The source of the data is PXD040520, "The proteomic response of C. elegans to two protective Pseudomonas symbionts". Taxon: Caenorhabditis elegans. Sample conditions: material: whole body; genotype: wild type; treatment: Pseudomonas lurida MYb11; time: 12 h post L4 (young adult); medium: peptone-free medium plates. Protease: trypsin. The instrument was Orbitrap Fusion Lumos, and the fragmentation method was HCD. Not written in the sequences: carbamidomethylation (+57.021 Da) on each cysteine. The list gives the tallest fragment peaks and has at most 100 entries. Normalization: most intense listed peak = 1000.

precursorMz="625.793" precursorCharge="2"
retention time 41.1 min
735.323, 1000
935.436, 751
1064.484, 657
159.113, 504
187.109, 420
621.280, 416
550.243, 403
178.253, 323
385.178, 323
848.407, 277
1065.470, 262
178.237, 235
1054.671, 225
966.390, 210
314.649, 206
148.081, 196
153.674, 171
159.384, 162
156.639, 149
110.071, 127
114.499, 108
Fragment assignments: 735.323 -> y6; 935.436 -> y8; 1064.484 -> y9; 159.113 -> a2; 187.109 -> b2; 621.280 -> y5; 550.243 -> y4; 385.178 -> b4-18; 848.407 -> y7
First choice: SVESINASCQR - 99%
Modifications: only the fixed ones | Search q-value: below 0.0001 | From protein: FERM domain-containing protein (tln-1, G5EGK1) | Position in protein: 1485-1495